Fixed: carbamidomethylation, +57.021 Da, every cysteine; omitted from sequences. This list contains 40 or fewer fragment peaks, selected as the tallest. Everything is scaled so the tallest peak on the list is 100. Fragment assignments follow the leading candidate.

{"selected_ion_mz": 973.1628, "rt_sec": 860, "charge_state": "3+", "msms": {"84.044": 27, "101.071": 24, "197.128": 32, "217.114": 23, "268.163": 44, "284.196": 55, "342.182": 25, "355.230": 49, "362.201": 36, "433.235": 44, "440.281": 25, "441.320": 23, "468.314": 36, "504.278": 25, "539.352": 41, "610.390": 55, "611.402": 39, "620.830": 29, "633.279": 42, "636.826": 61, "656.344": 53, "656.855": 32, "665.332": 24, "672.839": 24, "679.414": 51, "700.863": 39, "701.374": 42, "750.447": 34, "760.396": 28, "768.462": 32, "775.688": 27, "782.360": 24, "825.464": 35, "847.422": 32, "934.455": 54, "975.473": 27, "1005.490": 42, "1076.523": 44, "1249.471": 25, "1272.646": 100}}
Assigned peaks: 362.201 is y_3 +QSK; 433.235 is y_4 +A; 504.278 is y_5 +A; 760.396 is y_8 +GQA; 847.422 is y_9 +S; 934.455 is y_10 +S; 1005.490 is y_11 +A; 1076.523 is y_12 +A; 1272.646 is y_14 +PV; 636.826 is y_14++; 284.196 is b_3 +VLA; 355.230 is b_4 +A; 468.314 is b_5 +L; 539.352 is b_6 +A; 610.390 is b_7 +A; 768.462 is b_9 +SA; 825.464 is b_10 +G; 217.114 is y_2-NH3; 679.414 is b_8-H2O; 750.447 is b_9-H2O; 197.128 is int. PV; 268.163 is int. APV; 84.044 is imm Q-NH3; 101.071 is imm Q
Best hit: VLAALAASAGSSSATAASSAPVAASSGQAAAQSK
Confidence: 0.90
Formula: C120H205N37O47; Calculated mass: 2916.4789 Da; Bond coverage: 16 of 33; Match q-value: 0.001; Observed mass: 2916.467 Da; Residues the ladder does not order: V1-A3, S8-A9, S11-A20, P21-V22, G27-A29, Q32-K34

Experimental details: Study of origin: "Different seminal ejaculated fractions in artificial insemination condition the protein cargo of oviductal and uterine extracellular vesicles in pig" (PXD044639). The sample was sourced from Sus scrofa domesticus. Conditions of this sample: strain: Large White x Landrace crossbred sows; time: day 6 after onset of estrus or insemination; method: Agilent 6550 Q-TOF, reversed-phase C18, positive ESI, auto MS/MS. The enzyme used for digestion was trypsin. Spectra were acquired by CID fragmentation.